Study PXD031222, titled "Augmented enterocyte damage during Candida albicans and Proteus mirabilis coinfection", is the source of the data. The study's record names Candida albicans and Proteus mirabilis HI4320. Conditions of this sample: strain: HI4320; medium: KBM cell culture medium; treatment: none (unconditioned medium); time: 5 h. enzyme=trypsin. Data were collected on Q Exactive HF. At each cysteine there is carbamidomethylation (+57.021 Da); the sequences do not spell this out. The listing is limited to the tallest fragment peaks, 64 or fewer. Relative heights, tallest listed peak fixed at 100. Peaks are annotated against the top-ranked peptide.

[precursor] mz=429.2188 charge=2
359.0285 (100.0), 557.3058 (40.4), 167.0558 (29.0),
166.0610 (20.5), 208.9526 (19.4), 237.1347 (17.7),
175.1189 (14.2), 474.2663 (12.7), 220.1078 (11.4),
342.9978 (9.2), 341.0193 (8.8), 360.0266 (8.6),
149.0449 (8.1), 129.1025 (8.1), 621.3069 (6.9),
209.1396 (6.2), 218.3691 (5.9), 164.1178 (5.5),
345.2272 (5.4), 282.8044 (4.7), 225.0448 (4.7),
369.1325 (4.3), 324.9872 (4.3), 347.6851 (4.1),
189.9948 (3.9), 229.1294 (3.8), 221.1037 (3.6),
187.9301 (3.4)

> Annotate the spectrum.
175.1189: y1 | 345.2272: y3 | 474.2663: y4 | 621.3069: y5 | 237.1347: b2 | 229.1294: y2-NH3 | 557.3058: y5-CH4SO | 209.1396: a2

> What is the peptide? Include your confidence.
VHM[+15.9949]EVAR
Chance of being right: 0.99
Alternative assignments: nothing close

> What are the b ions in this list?
b2.

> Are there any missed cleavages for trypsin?
No site was missed.

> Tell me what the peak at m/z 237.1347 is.
The m/z 237.1347 peak is b2, meaning the first 2 residues (VH), charge 1+.